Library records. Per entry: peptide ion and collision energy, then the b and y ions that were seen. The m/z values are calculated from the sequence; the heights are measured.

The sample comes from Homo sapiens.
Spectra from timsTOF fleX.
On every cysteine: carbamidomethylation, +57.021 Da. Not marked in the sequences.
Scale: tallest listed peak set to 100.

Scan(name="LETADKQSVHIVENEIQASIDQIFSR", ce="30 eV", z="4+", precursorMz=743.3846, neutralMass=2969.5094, peaks=[(1047.029, 91, "b19++"), (1036.542, 88, "y9"), (1003.513, 90, "b18++"), (967.995, 100, "b17++"), (965.505, 82, "y8"), (903.965, 69, "b16++"), (878.473, 78, "y7"), (847.423, 85, "b15++")])

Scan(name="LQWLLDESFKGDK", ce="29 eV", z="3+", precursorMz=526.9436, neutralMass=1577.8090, peaks=[(1151.594, 82, "y10"), (1038.510, 100, "y9"), (925.426, 67, "y8"), (810.399, 67, "y7"), (669.340, 52, "y11++")])

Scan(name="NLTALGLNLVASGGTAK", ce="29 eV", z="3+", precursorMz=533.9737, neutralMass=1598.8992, peaks=[(1087.611, 100, "y12"), (1030.589, 49, "y11"), (917.505, 63, "y10"), (910.536, 82, "b9"), (803.462, 63, "y9"), (591.310, 75, "y7")])

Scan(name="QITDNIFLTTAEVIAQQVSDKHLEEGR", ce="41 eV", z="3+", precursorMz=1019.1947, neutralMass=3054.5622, peaks=[(1242.658, 73, "y22++"), (1186.116, 58, "y21++"), (1169.591, 36, "y10"), (1112.582, 55, "y20++"), (1056.040, 12, "y19++"), (1046.552, 39, "b9"), (1005.516, 100, "y18++"), (945.504, 48, "b8"), (919.474, 14, "y16++"), (854.952, 60, "y15++"), (740.369, 51, "y6")])

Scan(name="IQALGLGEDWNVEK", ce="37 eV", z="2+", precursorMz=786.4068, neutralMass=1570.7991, peaks=[(1197.590, 28, "b11"), (1146.543, 28, "y10"), (1089.521, 18, "y9"), (1083.547, 26, "b10"), (976.437, 100, "y8"), (919.416, 7, "y7"), (897.468, 29, "b9"), (675.346, 21, "y5")])